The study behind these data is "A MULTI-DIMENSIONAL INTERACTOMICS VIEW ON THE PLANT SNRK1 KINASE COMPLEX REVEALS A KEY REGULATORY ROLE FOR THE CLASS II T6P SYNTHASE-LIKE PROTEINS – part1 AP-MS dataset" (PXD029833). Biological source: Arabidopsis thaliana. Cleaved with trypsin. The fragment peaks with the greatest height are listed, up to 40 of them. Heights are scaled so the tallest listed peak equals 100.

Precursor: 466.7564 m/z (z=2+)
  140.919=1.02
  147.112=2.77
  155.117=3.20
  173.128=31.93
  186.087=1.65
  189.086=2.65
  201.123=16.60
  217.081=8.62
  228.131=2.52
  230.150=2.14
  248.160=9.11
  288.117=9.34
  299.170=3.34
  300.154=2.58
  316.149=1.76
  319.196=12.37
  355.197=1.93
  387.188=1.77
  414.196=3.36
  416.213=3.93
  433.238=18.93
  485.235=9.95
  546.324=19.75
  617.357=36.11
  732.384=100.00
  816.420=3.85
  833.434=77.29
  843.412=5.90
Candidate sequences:
#1 VTDALNATK (confident)
Precursor error: +0.8 ppm
Share of listed intensity explained: 93%
Backbone bonds with an ion: 8 of 8
Measured neutral mass: 931.498 Da
Residues whose order the peaks leave open: none
Peak annotations: {"y1": 147.112, "a2": 173.128, "int NA": 186.087, "int TD-28": 189.086, "b2": 201.123, "int TD": 217.081, "y2-18": 230.150, "y2": 248.160, "int TDA": 288.117, "int ALN": 299.170, "int DAL": 300.154, "b3": 316.149, "y3": 319.196, "b4": 387.188, "int DALN": 414.196, "y4-17": 416.213, "y4": 433.238, "y5": 546.324, "y6": 617.357, "y7": 732.384, "y8": 833.434}